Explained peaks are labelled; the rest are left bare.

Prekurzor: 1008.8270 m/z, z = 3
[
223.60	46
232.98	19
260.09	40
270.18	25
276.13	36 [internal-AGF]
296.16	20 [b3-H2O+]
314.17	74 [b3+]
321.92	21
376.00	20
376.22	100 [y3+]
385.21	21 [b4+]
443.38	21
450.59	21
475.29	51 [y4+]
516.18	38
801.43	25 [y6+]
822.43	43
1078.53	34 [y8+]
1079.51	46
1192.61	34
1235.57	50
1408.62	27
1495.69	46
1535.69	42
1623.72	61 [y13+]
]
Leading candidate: LAEAGFGSVDVKQVEGDMLNYYYVTQK
Estimated confidence: 90%
Modifications: none
Theoretical neutral mass: 3023.4586 Da
Error: +0.2 ppm
Matched intensity: 44%
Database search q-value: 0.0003
Protein's organism: Nitrososphaera viennensis
Observed mass: 3023.459 Da
Order taken from the database: L1-E3, G5-V14, E15-L19, N20-Y21, T25-K27

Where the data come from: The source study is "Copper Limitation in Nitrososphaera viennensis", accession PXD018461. The specimen is from Nitrososphaera viennensis EN76. The study examines how the soil ammonia-oxidizing archaeon Nitrososphaera viennensis responds to copper limitation induced by the chelator TETA. Transcriptomics compared copper-limited and copper-replete cultures. Proteomics covered only two copper-limited cultures harvested on day 13, with no control proteomes. Recorded for this sample: strain: EN76; material: cells; treatment: copper limitation (TETA chelator); time: 13 days; extract: TRIzol protein extract. Protease for the digest: trypsin. Mass spectrometer used: Q Exactive Plus. These are deconvoluted peaks, so an ion of higher charge, the precursor included, can appear at its 1+ m/z.